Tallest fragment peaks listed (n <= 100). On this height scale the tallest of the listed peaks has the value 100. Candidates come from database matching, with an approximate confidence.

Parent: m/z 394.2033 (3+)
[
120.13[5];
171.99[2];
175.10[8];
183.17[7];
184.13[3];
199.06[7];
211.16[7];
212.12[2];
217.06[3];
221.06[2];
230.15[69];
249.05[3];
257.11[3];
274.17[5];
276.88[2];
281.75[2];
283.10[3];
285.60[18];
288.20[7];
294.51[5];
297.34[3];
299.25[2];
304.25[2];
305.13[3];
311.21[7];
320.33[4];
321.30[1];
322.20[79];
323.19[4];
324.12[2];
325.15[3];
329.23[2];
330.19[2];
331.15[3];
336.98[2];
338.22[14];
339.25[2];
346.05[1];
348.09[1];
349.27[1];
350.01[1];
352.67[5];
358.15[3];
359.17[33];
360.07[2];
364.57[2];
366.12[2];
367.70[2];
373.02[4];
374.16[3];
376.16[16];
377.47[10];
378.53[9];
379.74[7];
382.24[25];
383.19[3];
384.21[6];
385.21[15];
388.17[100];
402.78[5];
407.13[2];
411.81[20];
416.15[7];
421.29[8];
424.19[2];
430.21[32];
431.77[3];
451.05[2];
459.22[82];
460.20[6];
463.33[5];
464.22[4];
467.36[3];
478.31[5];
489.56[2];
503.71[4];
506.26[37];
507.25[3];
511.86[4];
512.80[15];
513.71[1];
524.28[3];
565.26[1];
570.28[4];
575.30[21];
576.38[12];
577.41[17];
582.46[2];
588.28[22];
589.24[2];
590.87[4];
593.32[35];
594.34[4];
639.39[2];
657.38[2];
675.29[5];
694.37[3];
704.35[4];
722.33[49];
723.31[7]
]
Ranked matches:
1) [+229.1629]-EFSEHFR	confident, 99%
Molecular formula: C51[13C]4H78N13[15N]O15 | Calculated monoisotopic mass: 1179.5876 Da | Precursor mass error: +0.4 ppm | Share of listed intensity explained: 67% | Cleavages seen: 6 of 6 | From protein: Endothelin-converting enzyme 1 (ECE1, P42892) | Protein's organism: Homo sapiens | Observed mass: 1179.588 Da | Order taken from the database: none
Ion assignments: 120.13 -> F immonium, 175.10 -> y1, 230.15 -> y3(2+), 285.60 -> y4-H2O(2+), 322.20 -> y2, 331.15 -> a1, 338.22 -> y5(2+), 359.17 -> b1, 360.07 -> b1 13C, 388.17 -> prec-H2O(3+), 411.81 -> y6(2+), 421.29 -> b5-H2O(2+), 430.21 -> b5(2+), 459.22 -> y3, 460.20 -> y3 13C, 478.31 -> a2, 506.26 -> b2, 507.25 -> b2 13C, 575.30 -> b3-H2O, 588.28 -> y4, 589.24 -> y4 13C, 593.32 -> b3, 594.34 -> b3 13C, 675.29 -> y5, 722.33 -> b4, 723.31 -> b4 13C

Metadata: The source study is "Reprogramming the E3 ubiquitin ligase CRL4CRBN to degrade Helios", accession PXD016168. Material from Homo sapiens was analysed. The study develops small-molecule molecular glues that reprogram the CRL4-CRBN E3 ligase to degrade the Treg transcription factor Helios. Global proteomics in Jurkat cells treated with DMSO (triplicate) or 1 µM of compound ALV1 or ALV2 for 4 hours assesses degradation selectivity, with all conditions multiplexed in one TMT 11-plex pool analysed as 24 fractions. Proteins were cut into peptides with trypsin. Fragment spectra were generated by CID and measured on Orbitrap Fusion Lumos. Fragments were measured at unit resolution, so match them within 0.5 m/z.